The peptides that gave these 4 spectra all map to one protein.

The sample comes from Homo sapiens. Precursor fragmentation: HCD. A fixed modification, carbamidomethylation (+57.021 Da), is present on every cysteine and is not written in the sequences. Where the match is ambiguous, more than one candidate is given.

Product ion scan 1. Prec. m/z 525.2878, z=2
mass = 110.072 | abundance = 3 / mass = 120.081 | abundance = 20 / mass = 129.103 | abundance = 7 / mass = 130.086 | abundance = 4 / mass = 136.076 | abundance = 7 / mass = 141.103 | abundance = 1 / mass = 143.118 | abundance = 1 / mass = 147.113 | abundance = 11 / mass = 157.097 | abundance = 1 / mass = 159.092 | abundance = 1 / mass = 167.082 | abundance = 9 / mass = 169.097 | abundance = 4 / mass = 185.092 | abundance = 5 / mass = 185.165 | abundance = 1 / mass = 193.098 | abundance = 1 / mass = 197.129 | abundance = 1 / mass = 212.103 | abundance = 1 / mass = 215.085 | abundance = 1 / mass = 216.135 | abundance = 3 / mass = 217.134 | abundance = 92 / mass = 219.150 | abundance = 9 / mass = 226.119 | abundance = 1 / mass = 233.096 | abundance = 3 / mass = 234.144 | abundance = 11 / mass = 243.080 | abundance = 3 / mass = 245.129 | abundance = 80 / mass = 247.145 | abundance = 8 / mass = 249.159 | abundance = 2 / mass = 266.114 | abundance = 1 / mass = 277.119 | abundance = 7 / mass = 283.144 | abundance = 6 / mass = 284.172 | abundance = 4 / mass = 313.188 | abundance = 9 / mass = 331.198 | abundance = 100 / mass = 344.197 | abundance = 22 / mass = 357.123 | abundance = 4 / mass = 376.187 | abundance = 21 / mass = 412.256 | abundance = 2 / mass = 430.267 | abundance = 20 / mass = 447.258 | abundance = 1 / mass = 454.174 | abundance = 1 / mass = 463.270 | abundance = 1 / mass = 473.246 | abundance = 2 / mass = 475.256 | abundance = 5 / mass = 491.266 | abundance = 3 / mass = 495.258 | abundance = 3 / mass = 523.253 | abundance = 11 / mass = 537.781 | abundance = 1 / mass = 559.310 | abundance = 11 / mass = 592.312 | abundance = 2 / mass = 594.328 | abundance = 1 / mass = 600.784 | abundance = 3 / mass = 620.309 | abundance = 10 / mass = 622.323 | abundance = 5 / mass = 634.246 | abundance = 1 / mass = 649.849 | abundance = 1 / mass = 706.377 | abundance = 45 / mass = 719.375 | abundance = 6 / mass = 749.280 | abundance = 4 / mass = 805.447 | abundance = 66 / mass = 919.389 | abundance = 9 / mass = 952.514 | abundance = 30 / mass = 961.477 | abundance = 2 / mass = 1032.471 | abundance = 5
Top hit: PFVFEVPSK
Posterior probability: 99%
Fragment ions: immonium F at 120.081, y(1)-H2O at 129.103, y(1)-NH3 at 130.086, y(1) at 147.113, PS-CO internal at 157.097, PS-H2O internal at 167.082, PS internal at 185.092, VP internal at 197.129, y(2)-H2O at 216.135, a(2) at 217.134, FV-CO internal at 219.150, y(2) at 234.144, b(2) at 245.129, FV internal at 247.145, FE internal at 277.119, y(3)-H2O at 313.188, y(3) at 331.198, b(3) at 344.197, VFE internal at 376.187, y(4)-H2O at 412.256, y(4) at 430.267, a(4) at 463.270, VFEV internal at 475.256, b(4) at 491.266, FVFE internal at 523.253, y(5) at 559.310, a(5) at 592.312, b(5) at 620.309, y(6) at 706.377, b(6) at 719.375, y(7) at 805.447, y(8) at 952.514

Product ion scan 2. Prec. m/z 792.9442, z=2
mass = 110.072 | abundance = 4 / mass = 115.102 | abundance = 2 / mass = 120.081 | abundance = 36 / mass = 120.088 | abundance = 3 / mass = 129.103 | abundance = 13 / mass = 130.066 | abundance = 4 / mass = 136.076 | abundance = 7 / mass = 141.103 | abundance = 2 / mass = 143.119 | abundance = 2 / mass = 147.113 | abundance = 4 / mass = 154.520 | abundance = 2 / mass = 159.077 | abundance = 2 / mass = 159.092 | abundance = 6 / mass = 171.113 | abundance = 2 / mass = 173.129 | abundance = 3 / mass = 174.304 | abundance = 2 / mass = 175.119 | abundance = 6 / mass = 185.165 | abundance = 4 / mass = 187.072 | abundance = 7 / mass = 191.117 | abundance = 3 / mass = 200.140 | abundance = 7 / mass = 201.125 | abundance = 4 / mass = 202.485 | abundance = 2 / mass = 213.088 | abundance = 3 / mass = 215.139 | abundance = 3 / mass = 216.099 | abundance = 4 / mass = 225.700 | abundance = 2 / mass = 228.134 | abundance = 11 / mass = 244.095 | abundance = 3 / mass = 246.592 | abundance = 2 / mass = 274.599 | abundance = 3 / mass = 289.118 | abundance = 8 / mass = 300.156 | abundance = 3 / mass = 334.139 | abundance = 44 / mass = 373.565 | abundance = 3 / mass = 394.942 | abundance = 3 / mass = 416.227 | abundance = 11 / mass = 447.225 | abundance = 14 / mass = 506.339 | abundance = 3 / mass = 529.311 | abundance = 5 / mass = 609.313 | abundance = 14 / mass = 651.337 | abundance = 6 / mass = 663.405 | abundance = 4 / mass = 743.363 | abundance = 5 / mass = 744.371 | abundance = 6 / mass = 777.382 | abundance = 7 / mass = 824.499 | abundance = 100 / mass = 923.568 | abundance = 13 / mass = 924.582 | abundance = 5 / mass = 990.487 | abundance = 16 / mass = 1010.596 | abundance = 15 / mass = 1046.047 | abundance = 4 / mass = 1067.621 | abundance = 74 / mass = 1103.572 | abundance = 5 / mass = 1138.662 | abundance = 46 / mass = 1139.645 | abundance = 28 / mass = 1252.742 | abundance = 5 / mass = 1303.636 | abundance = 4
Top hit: N[Deamidated]AFLAGSVPVVLGPSR
Posterior probability: 99%
Fragment ions: immonium F at 120.081, LG-CO internal at 143.119, a(2) at 159.077, LG internal at 171.113, y(1) at 175.119, b(2) at 187.072, AGS internal at 216.099, b(3) at 334.139, y(4) at 416.227, b(4) at 447.225, y(5) at 529.311, y(8) at 824.499, y(9) at 923.568, y(10) at 1010.596, y(11) at 1067.621, y(12) at 1138.662

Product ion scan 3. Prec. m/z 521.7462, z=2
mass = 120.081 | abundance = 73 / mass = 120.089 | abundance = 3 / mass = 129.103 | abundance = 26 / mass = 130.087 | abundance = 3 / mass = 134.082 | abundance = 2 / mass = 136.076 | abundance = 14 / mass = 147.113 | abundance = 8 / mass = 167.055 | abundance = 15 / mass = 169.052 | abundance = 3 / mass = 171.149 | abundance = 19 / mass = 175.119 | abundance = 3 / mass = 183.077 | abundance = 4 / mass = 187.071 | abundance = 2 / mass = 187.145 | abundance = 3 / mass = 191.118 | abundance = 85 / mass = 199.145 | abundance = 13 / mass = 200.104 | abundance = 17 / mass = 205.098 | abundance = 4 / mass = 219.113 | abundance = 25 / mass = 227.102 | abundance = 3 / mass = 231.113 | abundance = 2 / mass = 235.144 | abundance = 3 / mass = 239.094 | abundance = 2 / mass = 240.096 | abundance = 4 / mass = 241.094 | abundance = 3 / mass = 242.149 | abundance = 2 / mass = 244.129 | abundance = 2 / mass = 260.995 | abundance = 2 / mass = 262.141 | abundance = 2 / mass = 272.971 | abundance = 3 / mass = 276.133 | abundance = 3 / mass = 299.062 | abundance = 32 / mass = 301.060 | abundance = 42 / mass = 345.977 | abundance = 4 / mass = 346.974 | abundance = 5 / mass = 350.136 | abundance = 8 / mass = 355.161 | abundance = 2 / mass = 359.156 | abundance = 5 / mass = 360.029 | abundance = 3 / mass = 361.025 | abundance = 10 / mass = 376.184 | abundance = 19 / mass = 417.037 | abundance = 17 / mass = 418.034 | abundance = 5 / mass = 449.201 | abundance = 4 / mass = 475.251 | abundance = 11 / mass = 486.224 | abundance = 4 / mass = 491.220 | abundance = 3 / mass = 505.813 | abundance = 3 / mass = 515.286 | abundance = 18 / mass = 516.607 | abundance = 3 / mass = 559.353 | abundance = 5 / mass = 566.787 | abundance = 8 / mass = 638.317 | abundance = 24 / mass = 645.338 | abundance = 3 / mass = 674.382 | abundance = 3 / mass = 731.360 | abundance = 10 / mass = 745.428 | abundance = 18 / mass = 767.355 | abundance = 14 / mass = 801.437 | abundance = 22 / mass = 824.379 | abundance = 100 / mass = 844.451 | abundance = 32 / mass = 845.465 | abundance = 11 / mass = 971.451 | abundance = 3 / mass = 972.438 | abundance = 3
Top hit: AFGEYVNDK
Posterior probability: 99%
Fragment ions: immonium F at 120.081, y(1)-H2O at 129.103, y(1)-NH3 at 130.087, immonium Y at 136.076, y(1) at 147.113, GE internal at 187.071, a(2) at 191.118, FG internal at 205.098, b(2) at 219.113, y(2)-H2O at 244.129, y(2) at 262.141, b(3) at 276.133, GEY internal at 350.136, y(3)-NH3 at 359.156, y(3) at 376.184, GEYV internal at 449.201, y(4) at 475.251, y(8)++ at 486.224, y(5) at 638.317, y(6) at 767.355, y(7) at 824.379, y(8) at 971.451

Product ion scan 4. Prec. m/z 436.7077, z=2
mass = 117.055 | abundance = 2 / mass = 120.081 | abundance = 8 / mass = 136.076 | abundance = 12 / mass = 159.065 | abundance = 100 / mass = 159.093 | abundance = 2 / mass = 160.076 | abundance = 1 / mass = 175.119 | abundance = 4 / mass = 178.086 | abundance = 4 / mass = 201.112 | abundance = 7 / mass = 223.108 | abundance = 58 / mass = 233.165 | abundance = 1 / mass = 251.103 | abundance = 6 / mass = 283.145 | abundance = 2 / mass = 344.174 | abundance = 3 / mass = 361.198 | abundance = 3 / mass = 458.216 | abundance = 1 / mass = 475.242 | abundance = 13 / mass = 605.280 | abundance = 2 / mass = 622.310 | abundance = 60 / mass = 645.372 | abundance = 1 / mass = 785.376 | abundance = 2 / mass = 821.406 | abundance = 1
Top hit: SYFNWR
Posterior probability: 99%
Fragment ions: immonium F at 120.081, immonium Y at 136.076, immonium W at 159.093, y(1) at 175.119, a(2) at 223.108, b(2) at 251.103, y(2)-NH3 at 344.174, y(2) at 361.198, y(3)-NH3 at 458.216, y(3) at 475.242, y(4)-NH3 at 605.280, y(4) at 622.310, y(5) at 785.376

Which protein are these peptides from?
4-galactosyl-N-acetylglucosaminide 3-alpha-L-fucosyltransferase 9 (FUT9, Q9Y231).

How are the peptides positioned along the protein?
PFVFEVPSK (177-185), AFGEYVNDK (221-229), NAFLAGSVPVVLGPSR (259-274), SYFNWR (314-319).

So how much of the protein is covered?
The peptides include 40 of the 359 residues of the protein (11%).